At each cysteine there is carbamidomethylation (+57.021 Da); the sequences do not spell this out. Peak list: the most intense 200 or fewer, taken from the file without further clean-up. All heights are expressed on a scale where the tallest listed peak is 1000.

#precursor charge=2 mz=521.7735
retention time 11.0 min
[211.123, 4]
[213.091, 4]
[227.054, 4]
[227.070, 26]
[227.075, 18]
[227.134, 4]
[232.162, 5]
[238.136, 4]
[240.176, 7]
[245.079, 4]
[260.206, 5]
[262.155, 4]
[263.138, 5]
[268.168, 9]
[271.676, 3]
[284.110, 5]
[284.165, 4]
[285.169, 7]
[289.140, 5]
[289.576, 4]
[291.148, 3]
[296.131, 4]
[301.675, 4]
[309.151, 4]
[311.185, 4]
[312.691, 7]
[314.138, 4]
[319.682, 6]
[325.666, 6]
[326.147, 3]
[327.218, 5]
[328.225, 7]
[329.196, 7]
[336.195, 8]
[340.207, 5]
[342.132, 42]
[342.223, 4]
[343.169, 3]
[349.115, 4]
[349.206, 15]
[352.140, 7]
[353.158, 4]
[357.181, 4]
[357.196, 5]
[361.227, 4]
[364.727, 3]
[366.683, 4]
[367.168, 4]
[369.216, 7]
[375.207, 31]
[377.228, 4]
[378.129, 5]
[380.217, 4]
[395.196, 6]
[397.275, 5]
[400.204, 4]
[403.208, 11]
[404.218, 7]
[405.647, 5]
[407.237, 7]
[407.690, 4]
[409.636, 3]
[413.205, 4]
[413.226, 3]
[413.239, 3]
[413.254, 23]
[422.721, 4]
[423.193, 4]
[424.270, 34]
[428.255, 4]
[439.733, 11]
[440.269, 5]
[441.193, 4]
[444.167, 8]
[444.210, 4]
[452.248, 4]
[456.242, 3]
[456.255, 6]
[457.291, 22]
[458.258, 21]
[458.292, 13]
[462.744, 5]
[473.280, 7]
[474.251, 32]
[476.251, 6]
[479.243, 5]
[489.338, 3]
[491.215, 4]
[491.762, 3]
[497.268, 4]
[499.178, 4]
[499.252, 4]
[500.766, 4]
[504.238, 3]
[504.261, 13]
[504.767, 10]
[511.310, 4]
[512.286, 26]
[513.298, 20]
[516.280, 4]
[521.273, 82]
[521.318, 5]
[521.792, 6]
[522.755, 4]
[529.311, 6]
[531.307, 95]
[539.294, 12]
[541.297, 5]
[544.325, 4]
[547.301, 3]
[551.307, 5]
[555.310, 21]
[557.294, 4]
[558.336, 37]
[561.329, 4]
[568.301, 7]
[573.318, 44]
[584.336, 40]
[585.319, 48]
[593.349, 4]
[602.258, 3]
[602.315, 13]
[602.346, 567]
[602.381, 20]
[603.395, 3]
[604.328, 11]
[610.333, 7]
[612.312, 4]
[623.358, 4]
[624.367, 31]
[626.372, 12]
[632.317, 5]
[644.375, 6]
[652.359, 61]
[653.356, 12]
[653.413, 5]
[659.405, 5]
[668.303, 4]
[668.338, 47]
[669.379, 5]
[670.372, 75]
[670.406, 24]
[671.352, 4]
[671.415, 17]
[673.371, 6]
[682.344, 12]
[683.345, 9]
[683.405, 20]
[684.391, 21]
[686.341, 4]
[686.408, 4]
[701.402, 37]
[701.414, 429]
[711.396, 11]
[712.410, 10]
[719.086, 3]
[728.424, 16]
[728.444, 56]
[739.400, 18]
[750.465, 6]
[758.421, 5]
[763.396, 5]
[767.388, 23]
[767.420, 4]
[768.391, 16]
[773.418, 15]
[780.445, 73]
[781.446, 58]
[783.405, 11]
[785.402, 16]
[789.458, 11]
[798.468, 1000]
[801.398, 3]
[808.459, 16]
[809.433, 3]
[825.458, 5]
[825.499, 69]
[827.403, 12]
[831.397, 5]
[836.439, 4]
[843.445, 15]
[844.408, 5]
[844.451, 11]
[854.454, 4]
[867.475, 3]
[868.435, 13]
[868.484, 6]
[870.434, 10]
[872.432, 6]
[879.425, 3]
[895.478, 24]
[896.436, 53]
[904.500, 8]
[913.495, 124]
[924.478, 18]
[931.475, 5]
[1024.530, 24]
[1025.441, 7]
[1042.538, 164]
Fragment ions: 375.207 (y3 +PMK), 531.307 (y4 +R), 602.346 (y5 +A), 301.675 (y5²⁺), 701.414 (y6 +V), 798.468 (y7 +P), 913.495 (y8 +D), 245.079 (b2 +[+42.0106]-SD), 342.132 (b3 +P), 668.338 (b6 +VAR), 896.436 (b8 +PM), 357.196 (y3-H2O), 513.298 (y4-H2O), 585.319 (y5-NH3), 684.391 (y6-NH3), 895.478 (y8-H2O), 423.193 (b4-H2O), 325.666 (b6-H2O²⁺), 314.138 (a3), 868.435 (a8), 1042.538 (prec), 268.168 (int PVA), 424.270 (int PVAR), 456.242 (int ARPM), 521.318 (int PVARP), 652.359 (int PVARPM)
Rank 1: [+42.0106]-SDPVARPMK [99%]
Chemical formula: C44H75N13O14S
Calculated monoisotopic mass: 1041.5277 Da
Error: +4.5 ppm
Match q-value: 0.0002
Neutral mass: 1041.532 Da
Stretches of unproven order: P7-M8

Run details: Proteins were digested with trypsin. Spectra were acquired on timsTOF Pro.